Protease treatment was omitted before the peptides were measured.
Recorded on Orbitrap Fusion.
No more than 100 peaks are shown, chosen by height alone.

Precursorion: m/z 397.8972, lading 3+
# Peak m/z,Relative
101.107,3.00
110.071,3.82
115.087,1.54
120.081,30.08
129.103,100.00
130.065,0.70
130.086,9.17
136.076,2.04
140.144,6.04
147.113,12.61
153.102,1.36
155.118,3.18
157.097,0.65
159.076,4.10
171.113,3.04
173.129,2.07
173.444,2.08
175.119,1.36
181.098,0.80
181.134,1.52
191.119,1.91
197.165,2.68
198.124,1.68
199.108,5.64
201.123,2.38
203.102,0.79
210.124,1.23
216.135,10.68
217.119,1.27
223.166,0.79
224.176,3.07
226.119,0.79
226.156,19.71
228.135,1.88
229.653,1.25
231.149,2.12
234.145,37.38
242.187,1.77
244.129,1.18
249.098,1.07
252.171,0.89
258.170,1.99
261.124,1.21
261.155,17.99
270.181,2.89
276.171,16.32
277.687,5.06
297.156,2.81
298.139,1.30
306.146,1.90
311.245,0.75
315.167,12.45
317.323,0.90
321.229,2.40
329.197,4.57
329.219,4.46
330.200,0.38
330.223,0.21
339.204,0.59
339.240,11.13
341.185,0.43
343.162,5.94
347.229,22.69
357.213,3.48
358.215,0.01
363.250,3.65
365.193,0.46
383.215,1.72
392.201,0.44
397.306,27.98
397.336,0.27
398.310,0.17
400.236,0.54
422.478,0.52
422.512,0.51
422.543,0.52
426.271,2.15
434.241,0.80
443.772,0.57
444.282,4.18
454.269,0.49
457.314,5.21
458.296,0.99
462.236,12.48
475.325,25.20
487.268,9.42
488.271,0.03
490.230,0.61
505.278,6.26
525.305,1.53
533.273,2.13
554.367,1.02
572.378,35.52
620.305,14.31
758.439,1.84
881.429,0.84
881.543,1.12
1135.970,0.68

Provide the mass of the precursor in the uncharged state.
Take the m/z, subtract 1.00728, multiply what remains by 3, and you get 1190.670 Da.

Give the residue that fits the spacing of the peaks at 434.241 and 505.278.
Delta = 71.037; match: alanine (A) (residue mass 71.037).

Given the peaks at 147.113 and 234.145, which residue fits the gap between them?
Observed 87.032, residue mass 87.032, matched to serine (S).

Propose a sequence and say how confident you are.
SAFKADPKISK
Estimated confidence: high
Alternatives: none close

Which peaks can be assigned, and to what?
101.107 = imm. K, 120.081 = imm. F, 129.103 = y1-18, 130.086 = y1-17, 147.113 = y1, 159.076 = b2, 173.129 = internal IS-28, 201.123 = internal IS, 216.135 = y2-18, 217.119 = y2-17, 226.156 = internal PK, 229.653 = y4-17^2, 234.145 = y2, 242.187 = internal KI, 276.171 = internal FK, 277.687 = y5-18^2, 306.146 = b3, 315.167 = internal KAD, 329.219 = y3-18, 330.223 = y3-18+i, 339.240 = internal PKI, 341.185 = internal DPK, 347.229 = y3, 426.271 = internal PKIS, 434.241 = b4, 443.772 = y8^2, 454.269 = internal DPKI, 457.314 = y4-18, 458.296 = y4-17, 462.236 = internal FKAD, 475.325 = y4, 487.268 = b5-18, 488.271 = b5-18+i, 505.278 = b5, 554.367 = y5-18, 572.378 = y5, 620.305 = b6, 758.439 = y7

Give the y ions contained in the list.
y1, y2, y3, y4, y5, y7 and y8.

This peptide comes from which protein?
Coiled-coil domain-containing protein 77 (CCDC77, Q9BR77), residues 190 to 200.